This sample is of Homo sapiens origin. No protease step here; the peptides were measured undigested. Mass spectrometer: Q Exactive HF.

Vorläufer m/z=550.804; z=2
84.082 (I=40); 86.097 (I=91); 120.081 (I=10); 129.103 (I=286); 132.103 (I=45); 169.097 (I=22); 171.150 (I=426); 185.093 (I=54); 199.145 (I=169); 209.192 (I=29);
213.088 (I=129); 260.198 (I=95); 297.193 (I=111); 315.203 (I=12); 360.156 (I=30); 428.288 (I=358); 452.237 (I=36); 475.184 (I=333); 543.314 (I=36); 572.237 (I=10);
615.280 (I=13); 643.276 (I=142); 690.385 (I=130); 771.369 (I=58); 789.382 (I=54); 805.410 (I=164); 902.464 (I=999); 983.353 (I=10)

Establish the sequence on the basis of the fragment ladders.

Precursor m/z 550.804, charge 2+, neutral mass 1099.593 Da.

y series, reading in from the C-terminus, initial value water plus a proton (19.018):
y1 132.103: +113.085 = L/I
y2 260.198: +128.095 = K
y4 428.288: +168.090 = tentatively A + P, order unknown
y5 543.314: +115.026 = D
y6 690.385: +147.071 = F
y7 805.410: +115.025 = D
y8 902.464: +97.054 = P
Beyond the last y ion, up to the whole peptide (MH+): 198.14 = a gap consistent with V + V

Putting the steps together: <gap 198.14>PDFD<gap 168.090>KL. This is not a full sequence. Each L may be isoleucine.

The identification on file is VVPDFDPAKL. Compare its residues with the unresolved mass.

198.14 = VV (calculated 198.137)
168.090 = PA (calculated 168.090)
Its calculated mass is 1099.591 Da, and the precursor gives 1099.593.

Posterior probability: 0.99
Fragment matches: 84.082 imm(K-NH3); 86.097 imm(L/I); 120.081 imm(F); 132.103 y1; 169.097 internal PA; 171.150 a2; 185.093 internal PD-CO; 199.145 b2; 213.088 internal PD; 260.198 y2; 297.193 internal PAK; 360.156 internal PDF; 428.288 y4; 475.184 internal PDFD; 543.314 y5; 572.237 internal PDFDP; 643.276 internal PDFDPA; 690.385 y6; 805.410 y7; 902.464 y8